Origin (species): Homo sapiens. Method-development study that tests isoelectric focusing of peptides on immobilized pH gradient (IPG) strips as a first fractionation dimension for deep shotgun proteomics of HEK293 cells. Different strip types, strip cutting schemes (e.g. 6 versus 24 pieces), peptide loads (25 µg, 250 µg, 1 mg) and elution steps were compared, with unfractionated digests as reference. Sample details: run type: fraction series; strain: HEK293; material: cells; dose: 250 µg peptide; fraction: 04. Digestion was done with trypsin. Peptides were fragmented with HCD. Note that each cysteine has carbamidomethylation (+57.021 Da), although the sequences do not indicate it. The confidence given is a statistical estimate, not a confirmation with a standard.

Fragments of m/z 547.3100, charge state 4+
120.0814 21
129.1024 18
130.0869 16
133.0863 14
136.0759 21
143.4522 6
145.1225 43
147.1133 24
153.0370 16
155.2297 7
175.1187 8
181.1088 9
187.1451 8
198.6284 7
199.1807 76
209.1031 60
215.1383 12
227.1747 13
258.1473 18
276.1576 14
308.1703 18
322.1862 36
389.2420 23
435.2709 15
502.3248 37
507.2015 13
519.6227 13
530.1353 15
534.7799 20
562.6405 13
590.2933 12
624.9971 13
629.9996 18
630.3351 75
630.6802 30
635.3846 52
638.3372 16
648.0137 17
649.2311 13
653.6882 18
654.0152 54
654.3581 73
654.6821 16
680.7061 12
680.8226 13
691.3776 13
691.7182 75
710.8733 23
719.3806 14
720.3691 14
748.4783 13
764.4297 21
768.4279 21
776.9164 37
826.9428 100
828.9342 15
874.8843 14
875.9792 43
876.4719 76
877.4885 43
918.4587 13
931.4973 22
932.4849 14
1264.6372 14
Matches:
1. LLAHVTLELQHYHQ[Deamidated]LLEK: fair
2. LLAHVTLELQHYHQLLEK via the M+1 peak: speculative
The 1 Da shift has two readings: isotope or deamidation.
Source protein: Methionine--tRNA ligase, cytoplasmic (MARS1, P56192)
Fragment matches (top candidate): 129.1024 [y1-H2O] | 130.0869 [y1-NH3] | 136.0759 [immonium Y] | 147.1133 [y1] | 181.1088 [internal AH-CO] | 187.1451 [internal TL-CO] | 199.1807 [a2] | 209.1031 [internal AH] | 215.1383 [internal TL] | 227.1747 [b2] | 258.1473 [y2-H2O] | 276.1576 [y2] | 308.1703 [internal AHV] | 322.1862 [internal LAH] | 389.2420 [y3] | 435.2709 [b4] | 502.3248 [y4] | 534.7799 [y8(2+)] | 590.2933 [y9-NH3(2+)] | 630.3351 [y15(3+)] | 635.3846 [b6] | 654.0152 [y16(3+)] | 680.7061 [b17(3+)] | 691.7182 [y17(3+)] | 710.8733 [y11-H2O(2+)] | 748.4783 [b7] | 768.4279 [y6] | 826.9428 [y13(2+)] | 876.4719 [y14(2+)] | 931.4973 [y7]